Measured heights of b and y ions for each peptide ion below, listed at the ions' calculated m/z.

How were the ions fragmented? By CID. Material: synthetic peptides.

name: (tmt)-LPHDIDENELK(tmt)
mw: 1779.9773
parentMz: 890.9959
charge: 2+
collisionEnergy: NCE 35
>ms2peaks
343.254 [44%] b1
376.276 [60%] y1
403.242 [1%] b5 2+
431.248 [3%] y5 2+
489.360 [25%] y2
525.277 [2%] b7 2+
545.303 [1%] y7 2+
577.366 [9%] b3
618.402 [14%] y3
646.820 [7%] b9 2+
671.346 [16%] y9 2+
692.393 [80%] b4
703.362 [5%] b10 2+
719.872 [90%] y10 2+
732.445 [21%] y4
805.477 [18%] b5
861.488 [67%] y5
920.504 [42%] b6
976.515 [30%] y6
1049.547 [17%] b7
1089.599 [89%] y7
1163.589 [6%] b8
1204.626 [33%] y8
1292.632 [15%] b9
1341.685 [5%] y9
1405.716 [21%] b10
1438.738 [100%] y10
//

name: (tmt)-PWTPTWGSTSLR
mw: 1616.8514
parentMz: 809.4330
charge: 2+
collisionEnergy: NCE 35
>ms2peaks
375.235 [2%] y3
476.283 [3%] y4
513.302 [28%] b2
553.285 [2%] y10 2+
563.315 [5%] y5
614.350 [49%] b3
620.336 [8%] y6
646.325 [2%] y11 2+
711.403 [2%] b4
812.450 [3%] b5
907.463 [4%] y8
998.530 [10%] b6
1004.516 [100%] y9
1055.551 [8%] b7
1105.564 [29%] y10
1142.583 [5%] b8
1243.631 [7%] b9
1291.643 [11%] y11
1330.663 [6%] b10
1443.747 [12%] b11
//

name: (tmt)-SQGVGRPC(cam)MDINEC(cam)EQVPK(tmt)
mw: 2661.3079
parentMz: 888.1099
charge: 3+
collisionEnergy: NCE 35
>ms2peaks
317.202 [4%] b1
376.276 [16%] y1
407.740 [5%] b6 2+
445.261 [4%] b2
456.267 [1%] b7 2+
473.328 [83%] y2
502.282 [4%] b3
536.282 [2%] b8 2+
572.397 [8%] y3
601.351 [8%] b4
616.811 [2%] y8 2+
658.372 [8%] b5
659.316 [99%] b10 2+
700.456 [9%] y4
715.858 [8%] b11 2+
730.866 [3%] y10 2+
772.879 [23%] b12 2+
796.387 [3%] y11 2+
814.473 [9%] b6
829.498 [11%] y5
837.401 [35%] b13 2+
876.402 [8%] y12 2+
917.416 [12%] b14 2+
924.928 [1%] y13 2+
981.937 [40%] b15 2+
989.529 [12%] y6
1002.979 [1%] y14 2+
1031.490 [15%] y15 2+
1045.966 [100%] b16 2+
1095.501 [78%] b17 2+
1109.534 [12%] y17 2+
1118.571 [3%] y7
1144.027 [3%] b18 2+
1173.564 [3%] y18 2+
1202.597 [3%] b9
1232.614 [3%] y8
1317.624 [7%] b10
1345.698 [16%] y9
1430.708 [3%] b11
1460.725 [1%] y10
1544.751 [2%] b12
1673.794 [2%] b13
1848.849 [2%] y13
//

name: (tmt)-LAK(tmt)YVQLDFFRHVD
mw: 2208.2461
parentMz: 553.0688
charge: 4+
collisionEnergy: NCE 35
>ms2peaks
233.113 [2%] y2
343.254 [2%] b1
370.172 [1%] y3
386.278 [8%] b3 2+
392.865 [2%] y9 3+
410.709 [15%] y6 2+
414.291 [1%] b2
468.222 [25%] y7 2+
480.242 [2%] y11 3+
517.344 [22%] b5 2+
524.764 [26%] y8 2+
526.273 [17%] y4
581.373 [30%] b6 2+
588.793 [2%] y9 2+
614.034 [13%] b11 3+
637.915 [5%] b7 2+
638.328 [1%] y10 2+
659.721 [100%] b12 3+
673.342 [8%] y5
692.743 [4%] b13 3+
695.429 [38%] b8 2+
768.963 [3%] b9 2+
820.410 [6%] y6
920.548 [2%] b11 2+
935.437 [7%] y7
1048.521 [2%] y8
//

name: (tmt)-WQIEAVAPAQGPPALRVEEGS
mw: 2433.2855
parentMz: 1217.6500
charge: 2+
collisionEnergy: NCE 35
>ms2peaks
416.250 [9%] b1
544.308 [25%] b2
657.392 [16%] b3
676.326 [3%] y6
786.435 [41%] b4
789.410 [3%] y7
857.472 [48%] b5
860.447 [1%] y8
956.540 [69%] b6
957.500 [32%] y9
1007.575 [6%] b17 2+
1010.029 [5%] y20 2+
1027.577 [80%] b7
1054.553 [13%] y10
1072.097 [14%] b18 2+
1111.574 [18%] y11
1124.630 [1%] b8
1136.618 [45%] b19 2+
1165.129 [17%] b20 2+
1195.667 [7%] b9
1239.633 [3%] y12
1310.670 [5%] y13
1323.726 [8%] b10
1380.747 [7%] b11
1407.723 [100%] y14
1478.760 [68%] y15
1577.828 [22%] y16
1645.890 [2%] b14
1648.865 [29%] y17
1758.974 [2%] b15
1777.908 [22%] y18
1890.992 [13%] y19
//

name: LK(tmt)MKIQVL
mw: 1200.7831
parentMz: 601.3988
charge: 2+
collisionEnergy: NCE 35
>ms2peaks
231.170 [2%] y2
359.229 [19%] y3
365.746 [1%] b4 2+
471.349 [16%] b2
472.313 [20%] y4
486.317 [5%] b6 2+
535.852 [100%] b7 2+
544.857 [49%] y7 2+
730.485 [18%] b4
731.448 [8%] y6
843.569 [19%] b5
1070.696 [1%] b7
//

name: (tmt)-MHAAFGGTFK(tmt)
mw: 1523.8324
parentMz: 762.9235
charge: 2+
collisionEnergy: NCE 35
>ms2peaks
361.211 [59%] b1
376.276 [67%] y1
443.255 [2%] y6 2+
498.270 [66%] b2
514.292 [2%] y8 2+
523.344 [27%] y2
569.307 [82%] b3
575.289 [2%] b9 2+
582.822 [35%] y9 2+
624.392 [20%] y3
640.344 [90%] b4
681.413 [29%] y4
738.435 [100%] y5
787.412 [56%] b5
844.434 [20%] b6
885.503 [93%] y6
901.455 [13%] b7
956.540 [96%] y7
1002.503 [9%] b8
1027.577 [77%] y8
1149.571 [33%] b9
1164.636 [70%] y9
//

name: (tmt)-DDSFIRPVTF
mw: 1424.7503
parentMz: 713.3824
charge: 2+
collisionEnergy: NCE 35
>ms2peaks
267.134 [10%] y2
345.197 [22%] b1
366.202 [2%] y3
460.224 [91%] b2
463.255 [14%] y4
482.258 [65%] b6 2+
483.774 [2%] y8 2+
530.785 [13%] b7 2+
547.256 [10%] b3
580.319 [23%] b8 2+
619.356 [14%] y5
630.843 [91%] b9 2+
694.325 [33%] b4
732.440 [7%] y6
807.409 [28%] b5
879.509 [7%] y7
963.510 [19%] b6
966.541 [100%] y8
1060.562 [1%] b7
1081.568 [27%] y9
1159.631 [2%] b8
//

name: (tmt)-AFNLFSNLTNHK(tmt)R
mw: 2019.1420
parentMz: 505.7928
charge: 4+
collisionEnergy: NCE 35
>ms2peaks
175.119 [1%] y1
301.207 [1%] b1
371.223 [1%] y7 3+
392.243 [3%] y4 2+
400.233 [7%] y8 3+
442.767 [12%] y5 2+
448.276 [4%] b2
449.256 [18%] y9 3+
486.951 [15%] y10 3+
556.330 [21%] y7 2+
562.319 [23%] b3
599.846 [100%] y8 2+
616.017 [2%] b12 3+
673.381 [39%] y9 2+
675.403 [35%] b4
729.923 [1%] y10 2+
822.471 [3%] b5
//

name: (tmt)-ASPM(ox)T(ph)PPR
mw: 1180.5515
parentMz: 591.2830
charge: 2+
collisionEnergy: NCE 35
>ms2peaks
175.119 [5%] y1
301.207 [1%] b1
369.224 [100%] y3
388.239 [3%] b2
550.238 [5%] y4
697.274 [3%] y5
794.327 [1%] y6
813.342 [2%] b5
//

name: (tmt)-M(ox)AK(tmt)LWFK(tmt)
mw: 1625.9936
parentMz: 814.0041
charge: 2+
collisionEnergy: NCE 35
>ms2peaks
376.276 [100%] y1
377.206 [30%] b1
411.757 [1%] y4 2+
448.243 [8%] b2
459.796 [5%] b4 2+
523.344 [100%] y2
552.836 [8%] b5 2+
590.386 [18%] y5 2+
625.905 [35%] y6 2+
626.370 [59%] b6 2+
709.423 [90%] y3
822.508 [53%] y4
918.585 [40%] b4
1104.664 [55%] b5
1179.765 [22%] y5
1250.802 [41%] y6
1251.732 [97%] b6
//